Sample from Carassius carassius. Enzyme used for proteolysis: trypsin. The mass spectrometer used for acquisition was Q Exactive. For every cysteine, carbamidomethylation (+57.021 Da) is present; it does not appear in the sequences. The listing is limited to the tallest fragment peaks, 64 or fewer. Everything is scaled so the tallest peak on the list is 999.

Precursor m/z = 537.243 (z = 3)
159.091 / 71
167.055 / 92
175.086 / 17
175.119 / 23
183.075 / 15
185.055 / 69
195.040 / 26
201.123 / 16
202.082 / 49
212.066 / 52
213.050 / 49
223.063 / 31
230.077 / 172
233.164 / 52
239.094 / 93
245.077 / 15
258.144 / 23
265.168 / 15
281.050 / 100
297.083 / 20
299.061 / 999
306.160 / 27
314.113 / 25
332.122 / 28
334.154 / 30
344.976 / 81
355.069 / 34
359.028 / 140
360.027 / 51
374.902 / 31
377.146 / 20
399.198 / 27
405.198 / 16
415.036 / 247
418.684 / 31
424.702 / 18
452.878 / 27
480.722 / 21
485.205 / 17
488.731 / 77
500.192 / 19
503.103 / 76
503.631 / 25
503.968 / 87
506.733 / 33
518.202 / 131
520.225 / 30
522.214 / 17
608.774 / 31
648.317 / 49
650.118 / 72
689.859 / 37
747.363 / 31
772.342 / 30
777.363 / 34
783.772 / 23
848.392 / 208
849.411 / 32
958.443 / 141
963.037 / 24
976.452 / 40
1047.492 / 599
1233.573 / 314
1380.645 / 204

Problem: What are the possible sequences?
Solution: DNFWAQAEKDEEK
Confidence in the match: confident, 99%
Could also be: -

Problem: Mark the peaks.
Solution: 405.198 -> y3, 520.225 -> y4, 648.317 -> y5, 777.363 -> y6, 848.392 -> y7, 424.702 -> y7²⁺, 976.452 -> y8, 488.731 -> y8²⁺, 1047.492 -> y9, 1233.573 -> y10, 1380.645 -> y11, 230.077 -> b2, 377.146 -> b3, 258.144 -> y2-H2O, 958.443 -> y8-H2O, 608.774 -> y10-NH3²⁺, 212.066 -> b2-H2O, 213.050 -> b2-NH3, 202.082 -> a2, 245.077 -> internal DE, 306.160 -> internal FW-CO, 334.154 -> internal FW, 159.091 -> immonium W

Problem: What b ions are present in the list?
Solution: b2 and b3.